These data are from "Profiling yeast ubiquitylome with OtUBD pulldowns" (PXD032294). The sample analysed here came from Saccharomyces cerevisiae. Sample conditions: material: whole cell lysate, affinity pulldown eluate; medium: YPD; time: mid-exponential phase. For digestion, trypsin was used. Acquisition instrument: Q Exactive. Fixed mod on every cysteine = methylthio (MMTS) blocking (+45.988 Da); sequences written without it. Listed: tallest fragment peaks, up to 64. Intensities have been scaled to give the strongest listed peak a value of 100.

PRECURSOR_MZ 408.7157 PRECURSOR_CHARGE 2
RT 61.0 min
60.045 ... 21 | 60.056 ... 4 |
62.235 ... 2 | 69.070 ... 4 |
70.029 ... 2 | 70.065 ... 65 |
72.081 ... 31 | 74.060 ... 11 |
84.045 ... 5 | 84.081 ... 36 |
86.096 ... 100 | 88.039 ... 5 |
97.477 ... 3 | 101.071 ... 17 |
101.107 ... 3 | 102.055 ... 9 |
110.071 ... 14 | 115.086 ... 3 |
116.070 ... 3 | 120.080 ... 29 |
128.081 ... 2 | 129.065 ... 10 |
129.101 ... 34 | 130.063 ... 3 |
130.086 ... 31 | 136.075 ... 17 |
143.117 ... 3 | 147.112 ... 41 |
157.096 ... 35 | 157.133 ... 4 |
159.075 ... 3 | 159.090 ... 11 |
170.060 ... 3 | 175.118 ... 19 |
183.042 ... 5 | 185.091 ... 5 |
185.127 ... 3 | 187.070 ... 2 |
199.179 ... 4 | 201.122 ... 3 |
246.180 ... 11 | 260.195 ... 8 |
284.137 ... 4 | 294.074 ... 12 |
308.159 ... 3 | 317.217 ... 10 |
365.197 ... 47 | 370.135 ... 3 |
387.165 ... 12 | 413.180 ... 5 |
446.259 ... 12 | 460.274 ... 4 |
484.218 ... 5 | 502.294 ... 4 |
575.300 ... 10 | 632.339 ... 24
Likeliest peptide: SPWEAVK - confident, 99%
Modifications: none; Chemical formula: C38H57N9O11; Monoisotopic mass: 815.4178 Da; Precursor mass error: -1.1 ppm; Protein match: Histidine--tRNA ligase, mitochondrial (HTS1, P07263); Residues: 243-249; Stretches of unproven order: none
Annotated peaks:
147.112 y1+
246.180 y2+
317.217 y3+
446.259 y4+
632.339 y5+
365.197 y6++
185.091 b2+
129.101 y1-H2O+
130.086 y1-NH3+
308.159 y5-NH3++
60.045 a1+
157.096 a2+
284.137 int PW
387.165 int WEA
413.180 int PWE
484.218 int PWEA
70.065 P immonium
72.081 V immonium
84.045 E-H2O immonium
84.081 K-NH3 immonium
101.107 K immonium
102.055 E immonium
159.090 W immonium